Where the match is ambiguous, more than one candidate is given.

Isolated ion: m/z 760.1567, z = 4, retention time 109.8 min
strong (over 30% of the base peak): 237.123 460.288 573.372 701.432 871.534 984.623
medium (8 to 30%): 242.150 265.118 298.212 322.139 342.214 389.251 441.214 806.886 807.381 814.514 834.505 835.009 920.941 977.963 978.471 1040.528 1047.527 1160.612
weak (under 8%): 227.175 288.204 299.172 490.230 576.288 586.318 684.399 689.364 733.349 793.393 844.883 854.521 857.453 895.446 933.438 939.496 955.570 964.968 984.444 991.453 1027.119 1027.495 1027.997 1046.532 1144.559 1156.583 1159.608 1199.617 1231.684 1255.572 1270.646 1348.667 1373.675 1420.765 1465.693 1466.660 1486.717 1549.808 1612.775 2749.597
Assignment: TYGFSEADLDRPIFIDNVLGLQIATIR
Match probability: 99%
PTMs: none
Calculated mass: 3036.5920 Da
Error: +1.9 ppm
Intensity explained: 74%
Bond coverage: 15 of 26
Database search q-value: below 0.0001
Protein's organism: Paracoccus denitrificans
Fragment matches:
m/z 288.20: y(2) +IR
m/z 389.25: y(3) +T
m/z 460.29: y(4) +A
m/z 573.37: y(5) +I
m/z 701.43: y(6) +Q
m/z 814.51: y(7) +L
m/z 871.53: y(8) +G
m/z 984.62: y(9) +L
m/z 265.12: b(2) +TY
m/z 322.14: b(3) +G
m/z 1255.57: b(11)
m/z 1465.69: b(13) +PI
m/z 733.35: b(13)++
m/z 1612.78: b(14) +F
m/z 806.89: b(14)++
m/z 920.94: b(16)++ +ID
m/z 977.96: b(17)++ +N
m/z 1027.50: b(18)++ +V
m/z 684.40: y(6)-NH3
m/z 342.21: y(6)-H2O++
m/z 834.51: y(15)-H2O++
m/z 237.12: a(2)
m/z 242.15: internal-LQ
m/z 299.17: internal-GLQ
m/z 490.23: internal-FIDN
m/z 807.38: b(14)++ M+1
m/z 835.01: y(15)-H2O++ M+1
m/z 978.47: b(17)++ M+1
m/z 1028.00: b(18)++ M+1

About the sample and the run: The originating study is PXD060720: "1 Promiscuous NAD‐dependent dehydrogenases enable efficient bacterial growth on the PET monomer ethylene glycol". The sample material stems from Paracoccus denitrificans SD1. The sample: material: cells. The digest was prepared with trypsin. Which instrument and fragmentation? Orbitrap Exploris 480 and HCD.